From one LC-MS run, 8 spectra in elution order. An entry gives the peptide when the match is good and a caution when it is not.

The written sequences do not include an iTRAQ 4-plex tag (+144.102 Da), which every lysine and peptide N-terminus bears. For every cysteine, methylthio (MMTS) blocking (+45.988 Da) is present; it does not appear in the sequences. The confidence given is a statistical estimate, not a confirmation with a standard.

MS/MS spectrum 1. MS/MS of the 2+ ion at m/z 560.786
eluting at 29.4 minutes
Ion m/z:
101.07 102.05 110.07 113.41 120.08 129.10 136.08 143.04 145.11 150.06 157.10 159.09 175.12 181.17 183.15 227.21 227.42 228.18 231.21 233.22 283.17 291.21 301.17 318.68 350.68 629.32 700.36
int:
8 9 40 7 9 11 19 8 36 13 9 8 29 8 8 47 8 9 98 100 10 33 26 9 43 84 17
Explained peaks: no assignments
Best match: no peptide assigned

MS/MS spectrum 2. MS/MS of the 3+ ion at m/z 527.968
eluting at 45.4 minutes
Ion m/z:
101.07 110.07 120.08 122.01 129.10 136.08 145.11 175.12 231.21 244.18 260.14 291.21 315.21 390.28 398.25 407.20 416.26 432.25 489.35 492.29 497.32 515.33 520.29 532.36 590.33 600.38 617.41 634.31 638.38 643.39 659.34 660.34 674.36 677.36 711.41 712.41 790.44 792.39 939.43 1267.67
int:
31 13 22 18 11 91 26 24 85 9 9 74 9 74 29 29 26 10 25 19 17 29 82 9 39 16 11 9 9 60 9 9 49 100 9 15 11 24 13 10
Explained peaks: y1 291.21; y2 390.28; y3 489.35; y4 617.41; b1 260.14; b2 407.20; b3 520.29; b5 674.36; y4-NH3 600.38; a3 492.29; imm Q 101.07; imm F 120.08; imm Y 136.08; whole tag 145.11
Best match: N(deam)FLPGYQQVVK (99%)
Modifications: deamidation on N1
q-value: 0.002
Order not shown by the fragments: P4-G5, Y6-Q7

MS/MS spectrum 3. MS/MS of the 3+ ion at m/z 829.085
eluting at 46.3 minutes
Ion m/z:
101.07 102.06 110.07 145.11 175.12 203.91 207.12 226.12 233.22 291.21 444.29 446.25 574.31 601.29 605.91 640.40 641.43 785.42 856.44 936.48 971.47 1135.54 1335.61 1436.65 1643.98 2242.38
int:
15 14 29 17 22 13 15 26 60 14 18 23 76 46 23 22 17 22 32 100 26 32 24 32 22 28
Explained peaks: y1 175.12; y5 601.29; y7 785.42; y8 856.44; y9 971.47; b3 446.25; b4 574.31; b7 936.48; int QP 226.12; imm Q 101.07; imm E 102.06; imm H 110.07; whole tag 145.11
Best match: GMLQPHQITAEYN(deam)AAIPEAER as its M+1 isotope (90%)
Modifications: deamidation on N13
Order not shown by the fragments: G1-L3, P5-Q7, I8-Y12, A15-I16, P17-E20

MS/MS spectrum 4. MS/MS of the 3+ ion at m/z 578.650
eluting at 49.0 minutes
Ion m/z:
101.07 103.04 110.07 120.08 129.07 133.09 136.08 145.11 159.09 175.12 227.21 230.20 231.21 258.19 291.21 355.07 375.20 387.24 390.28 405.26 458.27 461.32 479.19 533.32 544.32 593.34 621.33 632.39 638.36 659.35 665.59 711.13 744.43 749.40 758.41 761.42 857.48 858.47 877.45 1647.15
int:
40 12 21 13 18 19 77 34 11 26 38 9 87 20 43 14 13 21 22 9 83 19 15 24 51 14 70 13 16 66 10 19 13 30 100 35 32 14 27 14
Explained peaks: y1 175.12; y4 544.32; y5 659.35; y6 758.41; y7 857.48; b1 258.19; b2 387.24; b3 458.27; b4 621.33; b5 749.40; b6 877.45; a1 230.20; a4 593.34; imm Q 101.07; imm Y 136.08; whole tag 145.11
Best match: LEAYQQVVDQQLR (99%)
Modifications: only the fixed ones
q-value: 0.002
Order not shown by the fragments: Q10-L12

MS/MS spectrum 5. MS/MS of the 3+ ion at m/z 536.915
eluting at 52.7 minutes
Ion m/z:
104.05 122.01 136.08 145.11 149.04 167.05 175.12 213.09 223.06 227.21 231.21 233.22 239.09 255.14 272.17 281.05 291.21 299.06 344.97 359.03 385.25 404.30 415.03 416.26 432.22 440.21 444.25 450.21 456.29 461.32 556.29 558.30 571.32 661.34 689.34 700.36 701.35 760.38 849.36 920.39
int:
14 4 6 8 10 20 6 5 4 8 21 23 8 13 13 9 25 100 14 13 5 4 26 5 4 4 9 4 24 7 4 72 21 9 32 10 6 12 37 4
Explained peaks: y1 175.12; y2 272.17; y3 385.25; y4 456.29; y5 571.32; y6 700.36; y7 849.36; y8 920.39; b4 558.30; b5 689.34; b6 760.38; y2-NH3 255.14; a3 416.26; imm M 104.05; whole tag 145.11
Best match: EGLNMACEN(deam)ALPR (99%)
Modifications: deamidation on N9
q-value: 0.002
Order not shown by the fragments: E1-N4

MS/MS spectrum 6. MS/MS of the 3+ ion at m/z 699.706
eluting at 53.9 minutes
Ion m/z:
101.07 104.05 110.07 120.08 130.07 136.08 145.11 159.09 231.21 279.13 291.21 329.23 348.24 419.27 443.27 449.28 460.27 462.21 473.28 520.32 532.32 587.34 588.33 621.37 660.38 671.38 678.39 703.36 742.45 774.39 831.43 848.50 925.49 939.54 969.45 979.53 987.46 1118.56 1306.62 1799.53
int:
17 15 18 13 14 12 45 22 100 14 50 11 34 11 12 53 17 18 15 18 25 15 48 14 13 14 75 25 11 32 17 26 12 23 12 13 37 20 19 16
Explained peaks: y1 291.21; y2 348.24; y3 449.28; y4 520.32; y5 621.37; y6 678.39; y8 848.50; y9 979.53; b2 329.23; b3 460.27; b4 588.33; b5 703.36; b6 774.39; b10 1118.56; b12 1306.62; y6-H2O 660.38; b9-H2O 987.46; imm Q 101.07; imm M 104.05; whole tag 145.11
Best match: AIMQN(deam)AGSSLMGIGTATGK (99%)
Modifications: deamidation on N5
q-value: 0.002
Order not shown by the fragments: A1-I2, G7-L10

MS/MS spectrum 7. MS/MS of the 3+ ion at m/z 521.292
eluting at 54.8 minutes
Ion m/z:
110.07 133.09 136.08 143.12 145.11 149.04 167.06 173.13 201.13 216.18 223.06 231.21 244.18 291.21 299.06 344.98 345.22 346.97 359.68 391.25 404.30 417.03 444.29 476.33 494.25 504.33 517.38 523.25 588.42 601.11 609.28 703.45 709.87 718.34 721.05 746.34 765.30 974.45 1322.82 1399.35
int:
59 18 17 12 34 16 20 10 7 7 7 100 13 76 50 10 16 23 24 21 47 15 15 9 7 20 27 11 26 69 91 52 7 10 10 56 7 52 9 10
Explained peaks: y1 291.21; y2 404.30; y3 517.38; y4 588.42; y5 703.45; b2 494.25; b3 609.28; b4 746.34; b6 974.45; b7(2+) 523.25; a4 718.34; imm H 110.07; imm Y 136.08; whole tag 145.11
Best match: WYN(deam)HIDALLK (99%)
Modifications: deamidation on N3
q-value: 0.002
Order not shown by the fragments: W1-Y2

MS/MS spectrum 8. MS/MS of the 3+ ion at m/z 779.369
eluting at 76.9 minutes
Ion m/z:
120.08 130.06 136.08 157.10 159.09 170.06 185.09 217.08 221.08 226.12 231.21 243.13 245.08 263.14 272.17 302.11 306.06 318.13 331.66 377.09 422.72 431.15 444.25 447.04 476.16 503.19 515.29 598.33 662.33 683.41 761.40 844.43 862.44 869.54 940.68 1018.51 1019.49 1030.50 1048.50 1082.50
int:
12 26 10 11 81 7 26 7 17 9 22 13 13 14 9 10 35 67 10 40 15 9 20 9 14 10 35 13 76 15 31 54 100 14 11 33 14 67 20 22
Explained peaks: y2 221.08; y3 318.13; b3 444.25; b4 515.29; b5 662.33; b6 761.40; b7 862.44; b5-CH4SO 598.33; b7-H2O 844.43; int PS-CO 157.10; int PS 185.09; int DE-CO 217.08; int IE 243.13; int DE 245.08; int WD 302.11; int WDE 431.15; imm W 159.09
Best match: LADAM(ox)VTWIEAWDELNPSD (90%)
Modifications: oxidation on M5
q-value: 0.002
Order not shown by the fragments: L1-D3, W8-N16, S18-D19

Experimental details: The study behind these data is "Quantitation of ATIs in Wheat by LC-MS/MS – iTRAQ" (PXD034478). Species in the dataset: Triticum aestivum and Triticum turgidum subsp. durum. Conditions of this sample: material: wholemeal flour (grain); extract: total extractable protein (50% 1-propanol, Tris-HCl, DTT), tryptic peptides; itraq mix: control cultivar (114, 116) and ATI-silenced line (115, 117). Protein digestion was performed with trypsin. Instrument | Q Exactive HF.